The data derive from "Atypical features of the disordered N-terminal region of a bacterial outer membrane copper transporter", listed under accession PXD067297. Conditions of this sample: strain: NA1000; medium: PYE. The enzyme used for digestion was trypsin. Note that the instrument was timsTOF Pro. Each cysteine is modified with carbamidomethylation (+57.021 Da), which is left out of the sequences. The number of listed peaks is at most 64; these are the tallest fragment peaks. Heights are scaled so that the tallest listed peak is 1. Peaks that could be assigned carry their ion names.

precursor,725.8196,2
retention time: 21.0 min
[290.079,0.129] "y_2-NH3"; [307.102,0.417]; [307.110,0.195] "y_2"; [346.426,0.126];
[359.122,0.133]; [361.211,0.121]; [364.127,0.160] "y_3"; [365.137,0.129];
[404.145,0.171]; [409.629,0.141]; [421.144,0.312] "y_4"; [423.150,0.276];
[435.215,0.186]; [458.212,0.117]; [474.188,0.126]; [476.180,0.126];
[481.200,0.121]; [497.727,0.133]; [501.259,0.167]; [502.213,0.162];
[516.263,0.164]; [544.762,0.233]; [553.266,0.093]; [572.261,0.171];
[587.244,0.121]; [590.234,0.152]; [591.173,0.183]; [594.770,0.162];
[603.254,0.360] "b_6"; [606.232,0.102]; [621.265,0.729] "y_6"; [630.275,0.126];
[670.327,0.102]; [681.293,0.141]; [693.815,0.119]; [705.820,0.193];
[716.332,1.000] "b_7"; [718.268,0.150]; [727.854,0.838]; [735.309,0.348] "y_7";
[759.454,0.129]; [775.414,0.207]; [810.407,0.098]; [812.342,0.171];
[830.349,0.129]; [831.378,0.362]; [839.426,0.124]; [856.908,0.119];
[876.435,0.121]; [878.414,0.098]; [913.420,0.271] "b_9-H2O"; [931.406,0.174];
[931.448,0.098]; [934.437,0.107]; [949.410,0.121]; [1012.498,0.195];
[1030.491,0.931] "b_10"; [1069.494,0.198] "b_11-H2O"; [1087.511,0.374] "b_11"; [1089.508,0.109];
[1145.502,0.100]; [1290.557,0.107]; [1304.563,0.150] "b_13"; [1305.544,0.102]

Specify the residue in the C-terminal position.
Glutamine, i.e. Q.

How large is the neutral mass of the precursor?
1449.625 Da; that is (m/z − 1.00728) times 2.

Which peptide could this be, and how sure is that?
{"HGGSYTINTVGGCQ": "99%"}

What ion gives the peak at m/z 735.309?
The ion observed at m/z 735.309 is y_7. It represents the last 7 residues (NTVGGCQ), charge 1+.